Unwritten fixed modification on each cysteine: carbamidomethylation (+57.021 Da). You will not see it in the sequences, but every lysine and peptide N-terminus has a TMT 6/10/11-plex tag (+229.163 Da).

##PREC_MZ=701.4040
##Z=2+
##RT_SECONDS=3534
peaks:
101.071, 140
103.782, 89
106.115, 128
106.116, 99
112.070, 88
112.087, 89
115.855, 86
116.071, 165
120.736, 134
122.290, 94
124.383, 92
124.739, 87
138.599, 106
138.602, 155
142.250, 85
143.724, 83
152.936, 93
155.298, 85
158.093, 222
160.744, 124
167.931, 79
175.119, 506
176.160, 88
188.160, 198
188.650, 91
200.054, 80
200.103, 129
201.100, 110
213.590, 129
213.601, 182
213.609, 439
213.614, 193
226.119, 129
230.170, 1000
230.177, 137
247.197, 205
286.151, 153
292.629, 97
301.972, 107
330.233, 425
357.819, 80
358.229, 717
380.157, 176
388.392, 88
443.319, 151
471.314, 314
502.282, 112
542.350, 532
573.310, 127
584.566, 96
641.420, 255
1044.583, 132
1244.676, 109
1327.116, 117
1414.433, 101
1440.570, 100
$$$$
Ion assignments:
y1+	175.119
y5+	573.310
y10+	1044.583
b1+	358.229
b2+	471.314
b3+	542.350
b4+	641.420
y1-NH3+	158.093
y2-NH3+	286.151
a1+	330.233
a2+	443.319
imm(Q)	101.071
imm(R-NH3)	112.087
whole tag	230.170
Potential peptides: {"QLAVTSAAQQR": "very strong, 99%"}
Elemental formula: C56[13C]4H105N18[15N]O19; Monoisotopic mass: 1400.7939 Da; Matched intensity: 48%; Bond coverage: 6 of 10; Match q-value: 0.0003; Order not fixed by the main ion series: T5-S6, A7-Q10

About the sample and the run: Origin (species): Drosophila melanogaster. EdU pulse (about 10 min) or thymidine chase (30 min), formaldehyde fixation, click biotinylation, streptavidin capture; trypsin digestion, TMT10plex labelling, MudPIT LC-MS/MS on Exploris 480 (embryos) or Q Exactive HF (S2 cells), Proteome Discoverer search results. Sample details: material: whole embryos; time: 3-5 h after egg laying (post-MZT); extract: iPOND streptavidin pull-down of EdU-labelled nascent chromatin; multiplexed conditions: EdU pulse and thymidine chase replicates. The proteins underwent trypsin digestion. For these spectra the fragmentation method was HCD.